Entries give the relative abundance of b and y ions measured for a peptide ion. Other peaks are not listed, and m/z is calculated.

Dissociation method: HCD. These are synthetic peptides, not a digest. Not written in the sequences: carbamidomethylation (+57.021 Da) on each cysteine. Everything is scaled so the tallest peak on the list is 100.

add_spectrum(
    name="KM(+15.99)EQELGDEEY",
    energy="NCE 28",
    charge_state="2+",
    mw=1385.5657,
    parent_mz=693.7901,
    mz=[182.081, 276.138, 311.124, 331.644, 388.186, 405.180, 416.697, 440.166, 474.211, 533.239, 538.732, 555.193, 603.253, 612.215, 662.281, 725.299, 775.365, 832.387, 854.341, 947.414, 1076.456, 1205.499],
    I=[100, 8, 17, 3, 5, 9, 2, 4, 14, 12, 14, 1, 6, 4, 34, 7, 52, 17, 2, 39, 41, 30],
    ann=["y1", "b2", "y2", "b5++", "b6++", "b3", "b7++", "y3", "b8++", "b4", "b9++", "y4", "b10++", "y5", "b5", "y6", "b6", "b7", "y7", "b8", "b9", "b10"]
)

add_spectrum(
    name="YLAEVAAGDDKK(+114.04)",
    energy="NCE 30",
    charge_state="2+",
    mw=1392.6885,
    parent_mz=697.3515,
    mz=[261.156, 277.155, 348.192, 389.251, 477.234, 504.278, 559.278, 576.303, 619.305, 647.340, 676.326, 718.377, 747.363, 775.398, 818.400, 917.469, 1046.511, 1117.548, 1230.632],
    I=[10, 46, 25, 17, 24, 17, 4, 7, 12, 7, 47, 4, 56, 2, 100, 44, 24, 46, 3],
    ann=["y1", "b2", "b3", "y2", "b4", "y3", "y10++", "b5", "y4", "b6", "y5", "b7", "y6", "b8", "y7", "y8", "y9", "y10", "y11"]
)

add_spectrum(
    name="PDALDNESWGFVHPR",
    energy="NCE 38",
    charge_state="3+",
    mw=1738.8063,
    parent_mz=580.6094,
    mz=[175.119, 205.119, 213.087, 254.653, 272.172, 284.124, 328.187, 356.698, 397.208, 409.231, 508.299, 512.235, 626.278, 655.367, 712.389, 755.321, 898.468, 985.500, 1114.543, 1228.586, 1343.613],
    I=[23, 6, 38, 2, 68, 40, 1, 5, 11, 35, 29, 21, 7, 23, 100, 8, 33, 23, 2, 2, 2],
    ann=["y1", "y3++", "b2", "y4++", "y2", "b3", "y5++", "y6++", "b4", "y3", "y4", "b5", "b6", "y5", "y6", "b7", "y7", "y8", "y9", "y10", "y11"]
)

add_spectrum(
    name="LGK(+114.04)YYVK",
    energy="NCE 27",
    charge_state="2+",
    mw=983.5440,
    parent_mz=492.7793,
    mz=[147.113, 171.113, 246.181, 407.727, 409.245, 413.251, 436.237, 572.308, 576.314, 739.377, 814.446, 838.446, 871.467],
    I=[81, 12, 20, 14, 13, 19, 32, 33, 10, 16, 33, 33, 100],
    ann=["y1", "b2", "y2", "y5++", "y3", "b3", "y6++", "y4", "b4", "b5", "y5", "b6", "y6"]
)

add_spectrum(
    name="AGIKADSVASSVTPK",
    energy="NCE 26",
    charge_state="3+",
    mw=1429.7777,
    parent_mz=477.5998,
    mz=[129.066, 147.113, 242.150, 244.166, 266.160, 309.676, 322.174, 345.213, 370.245, 371.708, 407.227, 441.282, 444.282, 450.743, 531.314, 556.309, 594.317, 595.325, 618.346, 643.341, 651.867, 680.378, 689.383, 742.409, 813.446],
    I=[4, 4, 2, 41, 3, 12, 9, 19, 2, 6, 7, 3, 17, 3, 41, 8, 1, 2, 99, 100, 2, 3, 87, 60, 9],
    ann=["b2", "y1", "b3", "y2", "y5++", "y6++", "b7++", "y3", "b4", "b8++", "b9++", "b5", "y4", "b10++", "y5", "b6", "b13++", "y12++", "y6", "b7", "y13++", "y14++", "y7", "b8", "b9"]
)

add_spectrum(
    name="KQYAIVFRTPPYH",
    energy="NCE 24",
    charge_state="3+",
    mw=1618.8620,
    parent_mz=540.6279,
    mz=[156.077, 257.161, 319.140, 385.701, 416.193, 420.224, 459.235, 491.261, 503.795, 508.769, 513.246, 554.319, 565.311, 600.830, 602.846, 604.345, 614.293, 651.372, 682.362, 703.414, 732.904, 746.391, 917.463],
    I=[100, 5, 3, 3, 3, 5, 3, 3, 5, 5, 8, 5, 5, 14, 3, 3, 8, 8, 67, 3, 70, 78, 6],
    ann=["y1", "b2", "y2", "y6++", "y3", "b3", "y7++", "b4", "b8++", "y8++", "y4", "b9++", "y9++", "y10++", "b10++", "b5", "y5", "b11++", "y11++", "b6", "b12++", "y12++", "y7"]
)

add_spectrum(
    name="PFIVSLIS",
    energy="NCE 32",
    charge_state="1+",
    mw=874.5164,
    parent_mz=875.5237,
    mz=[245.128, 358.213, 457.281, 544.313, 657.397],
    I=[100, 94, 37, 20, 15],
    ann=["b2", "b3", "b4", "b5", "b6"]
)

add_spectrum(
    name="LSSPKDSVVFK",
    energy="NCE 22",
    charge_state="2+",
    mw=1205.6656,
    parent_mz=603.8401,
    mz=[147.113, 201.123, 288.155, 294.181, 393.250, 411.740, 457.253, 460.266, 503.782, 547.298, 579.350, 628.330, 694.377, 814.430, 822.472, 913.499, 919.525, 1006.557, 1060.567, 1093.589],
    I=[27, 11, 5, 45, 8, 3, 4, 62, 100, 51, 15, 14, 7, 10, 3, 31, 39, 10, 19, 3],
    ann=["y1", "b2", "b3", "y2", "y3", "y7++", "b9++", "y8++", "y9++", "y10++", "y5", "b6", "y6", "b8", "y7", "b9", "y8", "y9", "b10", "y10"]
)

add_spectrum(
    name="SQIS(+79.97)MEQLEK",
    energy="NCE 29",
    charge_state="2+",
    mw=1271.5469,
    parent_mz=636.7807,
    mz=[147.113, 216.098, 276.155, 329.182, 389.239, 517.298, 646.341, 777.381, 944.379, 1057.464],
    I=[15, 100, 8, 9, 6, 8, 14, 8, 33, 11],
    ann=["y1", "b2", "y2", "b3", "y3", "y4", "y5", "y6", "y7", "y8"]
)

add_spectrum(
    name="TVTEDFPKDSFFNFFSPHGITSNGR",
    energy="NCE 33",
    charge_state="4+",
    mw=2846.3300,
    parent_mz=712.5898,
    mz=[175.119, 201.123, 232.140, 302.171, 346.183, 421.217, 433.215, 469.744, 513.260, 534.263, 586.794, 647.347, 660.328, 686.666, 704.369, 717.350, 719.017, 768.039, 790.362, 790.884, 806.382, 841.427, 849.396, 864.418, 883.079, 907.934, 938.480, 965.448, 1025.512, 1029.495, 1033.484, 1078.021, 1120.516, 1151.556, 1172.581, 1209.069, 1319.649, 1433.692],
    I=[18, 69, 4, 7, 3, 58, 11, 46, 19, 36, 20, 16, 20, 6, 100, 20, 31, 11, 2, 12, 6, 26, 5, 5, 30, 9, 89, 19, 47, 9, 2, 17, 3, 3, 21, 3, 6, 4],
    ann=["y1", "b2", "y2", "b3", "y3", "y8++", "y4", "y9++", "y10++", "y5", "y11++", "y6", "y12++", "y18+++", "y7", "y13++", "y19+++", "y20+++", "b7", "y14++", "y21+++", "y8", "y22+++", "y15++", "y23+++", "y16++", "y9", "y17++", "y10", "y18++", "b9", "y19++", "b10", "y20++", "y11", "y21++", "y12", "y13"]
)